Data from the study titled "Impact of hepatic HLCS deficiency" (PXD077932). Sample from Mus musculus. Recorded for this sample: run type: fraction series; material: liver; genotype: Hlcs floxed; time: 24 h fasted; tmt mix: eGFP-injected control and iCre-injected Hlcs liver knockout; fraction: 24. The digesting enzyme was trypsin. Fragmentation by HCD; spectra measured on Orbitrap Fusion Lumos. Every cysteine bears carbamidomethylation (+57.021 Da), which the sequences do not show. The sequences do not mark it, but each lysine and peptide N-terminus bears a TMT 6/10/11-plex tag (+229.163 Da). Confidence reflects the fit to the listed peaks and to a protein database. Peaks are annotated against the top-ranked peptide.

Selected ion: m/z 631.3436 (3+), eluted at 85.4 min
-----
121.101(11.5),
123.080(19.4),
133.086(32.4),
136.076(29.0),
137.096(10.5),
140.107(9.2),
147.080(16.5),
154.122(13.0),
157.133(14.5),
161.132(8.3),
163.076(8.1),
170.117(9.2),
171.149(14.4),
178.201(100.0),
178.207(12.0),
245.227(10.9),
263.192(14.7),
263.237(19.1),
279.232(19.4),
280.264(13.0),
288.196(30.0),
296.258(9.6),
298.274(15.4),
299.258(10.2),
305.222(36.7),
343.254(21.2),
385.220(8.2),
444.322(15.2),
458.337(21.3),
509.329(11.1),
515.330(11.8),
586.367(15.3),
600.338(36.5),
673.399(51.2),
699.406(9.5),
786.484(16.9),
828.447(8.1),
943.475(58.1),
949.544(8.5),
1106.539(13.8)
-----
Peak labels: 136.076 -> Y immonium; 343.254 -> b1; 385.220 -> y3-17; 515.330 -> y4; 586.367 -> y5; 600.338 -> b3; 673.399 -> y6; 699.406 -> b4; 786.484 -> y7; 828.447 -> b5; 943.475 -> b6; 949.544 -> y8; 1106.539 -> b7
Putative peptide: LPCVEDYLSAILNR
Match probability: 0.99
Mods: only the fixed ones
Mass error: +0.7 ppm
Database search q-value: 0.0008
From protein: Albumin (Alb, P07724)
Position in protein: 470-483
Organism: Mus musculus
Neutral mass: 1891.009 Da
Order not shown by the fragments: P2-C3, I11-R14